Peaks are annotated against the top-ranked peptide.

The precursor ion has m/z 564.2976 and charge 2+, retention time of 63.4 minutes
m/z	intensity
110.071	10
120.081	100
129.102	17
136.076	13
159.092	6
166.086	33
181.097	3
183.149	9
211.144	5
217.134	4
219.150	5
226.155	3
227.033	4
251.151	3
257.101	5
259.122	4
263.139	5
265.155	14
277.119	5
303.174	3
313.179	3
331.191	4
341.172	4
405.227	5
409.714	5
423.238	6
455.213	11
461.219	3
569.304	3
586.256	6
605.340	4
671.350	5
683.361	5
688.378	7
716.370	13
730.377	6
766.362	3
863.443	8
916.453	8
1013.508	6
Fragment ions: y1+ (166.086), y2+ (265.155), b6+ (716.370), b7+ (863.443), a2+ (217.134), a6+ (688.378), PK internal (226.155), PKNTQ internal (569.304), imm F (120.081)
ID: FPKNTQFVF [strong]
Chemical formula: C56H78N12O13; Precursor mass error: -0.4 ppm; Explained intensity: 51%; Protein: Sterol 26-hydroxylase, mitochondrial (CYP27A1, Q02318); Protein's organism: Homo sapiens; Neutral mass: 1126.581 Da; Residues the ladder does not order: F1-Q6

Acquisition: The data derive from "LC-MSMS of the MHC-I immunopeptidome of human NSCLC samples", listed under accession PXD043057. Derived from Homo sapiens. Sample details: material: lung tumor tissue; clinical group: non-small cell lung carcinoma; extract: MHC class I immunoprecipitation (W6/32), eluted peptides. Which protease was used? None; the peptides were measured undigested. What were the spectra measured on? orbitrap.